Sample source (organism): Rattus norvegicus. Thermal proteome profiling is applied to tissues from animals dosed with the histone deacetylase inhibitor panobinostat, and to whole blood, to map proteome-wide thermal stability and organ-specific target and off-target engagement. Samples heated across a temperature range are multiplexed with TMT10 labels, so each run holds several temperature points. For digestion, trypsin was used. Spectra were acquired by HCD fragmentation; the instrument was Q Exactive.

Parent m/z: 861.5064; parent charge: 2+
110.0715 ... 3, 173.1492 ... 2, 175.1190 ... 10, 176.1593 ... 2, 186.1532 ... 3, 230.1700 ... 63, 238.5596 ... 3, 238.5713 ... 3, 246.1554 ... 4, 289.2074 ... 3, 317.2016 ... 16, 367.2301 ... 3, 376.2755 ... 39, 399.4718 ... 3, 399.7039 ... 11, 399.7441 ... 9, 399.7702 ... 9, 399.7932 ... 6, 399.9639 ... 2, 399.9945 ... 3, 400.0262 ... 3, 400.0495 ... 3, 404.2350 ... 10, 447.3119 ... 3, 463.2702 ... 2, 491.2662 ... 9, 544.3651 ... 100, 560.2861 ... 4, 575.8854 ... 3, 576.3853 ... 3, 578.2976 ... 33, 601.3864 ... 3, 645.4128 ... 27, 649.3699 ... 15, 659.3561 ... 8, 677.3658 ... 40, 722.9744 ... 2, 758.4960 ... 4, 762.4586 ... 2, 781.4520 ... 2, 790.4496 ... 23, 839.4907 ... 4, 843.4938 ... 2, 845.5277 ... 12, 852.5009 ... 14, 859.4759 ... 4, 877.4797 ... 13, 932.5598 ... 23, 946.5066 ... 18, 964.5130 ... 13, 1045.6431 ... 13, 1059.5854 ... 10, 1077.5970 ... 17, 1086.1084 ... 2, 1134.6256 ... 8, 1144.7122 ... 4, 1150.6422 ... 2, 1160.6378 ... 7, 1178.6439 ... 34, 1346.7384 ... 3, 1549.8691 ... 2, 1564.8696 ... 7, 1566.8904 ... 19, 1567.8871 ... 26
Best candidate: [TMT6plex]-SSSSVLSSLTPAK[TMT6plex], firm, 99%
Modifications: a TMT 6/10/11-plex tag on the N-terminus and a TMT 6/10/11-plex tag on K13; Elemental formula: C69[13C]8H134N16[15N]2O25; Calculated mass: 1720.9977 Da; Matched intensity: 78%; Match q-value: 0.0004; Protein: Metastasis-associated protein MTA1 (Mta1, Q62599); Species: Rattus norvegicus; Observed mass: 1720.998 Da; Residues the ladder does not order: none
Interpreted peaks: 376.2755 is y1, 447.3119 is y2, 544.3651 is y3, 645.4128 is y4, 758.4960 is y5, 845.5277 is y6, 932.5598 is y7, 1045.6431 is y8, 1144.7122 is y9, 317.2016 is b1, 404.2350 is b2, 491.2662 is b3, 578.2976 is b4, 677.3658 is b5, 790.4496 is b6, 877.4797 is b7, 964.5130 is b8, 1077.5970 is b9, 1178.6439 is b10, 1346.7384 is b12, 560.2861 is b4-H2O, 659.3561 is b5-H2O, 859.4759 is b7-H2O, 946.5066 is b8-H2O, 1059.5854 is b9-H2O, 1160.6378 is b10-H2O, 289.2074 is a1, 463.2702 is a3, 649.3699 is a5, 762.4586 is a6, 1150.6422 is a10, 852.5009 is p-H2O^2+, 230.1700 is whole tag